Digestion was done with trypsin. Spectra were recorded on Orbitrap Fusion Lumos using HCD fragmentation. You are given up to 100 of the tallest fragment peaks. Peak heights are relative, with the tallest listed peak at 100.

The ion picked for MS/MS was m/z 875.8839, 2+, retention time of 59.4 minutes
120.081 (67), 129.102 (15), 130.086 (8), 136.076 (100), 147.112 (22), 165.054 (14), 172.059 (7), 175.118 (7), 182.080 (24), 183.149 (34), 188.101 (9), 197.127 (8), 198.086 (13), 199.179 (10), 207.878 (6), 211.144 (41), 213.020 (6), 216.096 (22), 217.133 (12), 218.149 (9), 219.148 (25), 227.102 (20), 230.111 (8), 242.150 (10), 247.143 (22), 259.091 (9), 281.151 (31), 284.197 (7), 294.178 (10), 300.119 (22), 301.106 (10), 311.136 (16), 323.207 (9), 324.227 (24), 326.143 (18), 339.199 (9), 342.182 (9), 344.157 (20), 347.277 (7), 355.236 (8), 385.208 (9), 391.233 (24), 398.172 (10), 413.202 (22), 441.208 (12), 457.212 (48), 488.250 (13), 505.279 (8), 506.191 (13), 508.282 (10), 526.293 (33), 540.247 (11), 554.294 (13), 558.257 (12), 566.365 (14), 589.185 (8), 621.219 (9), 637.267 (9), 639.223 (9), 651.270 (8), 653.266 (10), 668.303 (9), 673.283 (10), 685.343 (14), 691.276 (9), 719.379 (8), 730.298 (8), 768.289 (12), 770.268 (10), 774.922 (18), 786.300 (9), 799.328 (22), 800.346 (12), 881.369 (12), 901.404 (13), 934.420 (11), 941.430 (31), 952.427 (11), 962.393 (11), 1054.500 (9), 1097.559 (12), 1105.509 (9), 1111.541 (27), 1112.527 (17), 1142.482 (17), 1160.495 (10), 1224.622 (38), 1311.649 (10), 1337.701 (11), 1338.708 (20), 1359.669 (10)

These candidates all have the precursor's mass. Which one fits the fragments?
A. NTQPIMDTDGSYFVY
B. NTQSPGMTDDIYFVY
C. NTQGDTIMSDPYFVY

Pick A, NTQPIMDTDGSYFVY. Counting the matched b and y ions gives 10 for A, 6 for B and 5 for C.

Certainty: 0.99
Fragment ions:
m/z 136.076: Y immonium
m/z 120.081: F immonium
m/z 457.212: internal PIMD
m/z 281.151: y2
m/z 182.080: y1
m/z 216.096: b2
m/z 344.157: b3
m/z 326.143: b3-H2O
m/z 1142.482: b11-H2O
m/z 685.343: b6
m/z 901.404: b8
m/z 554.294: b5
m/z 198.086: b2-H2O
m/z 800.346: b7
m/z 558.257: internal PIMDT
m/z 441.208: b4
m/z 1160.495: b11
m/z 673.283: internal PIMDTD
m/z 398.172: internal SYF
m/z 342.182: internal PIM
m/z 188.101: a2
m/z 668.303: b6-NH3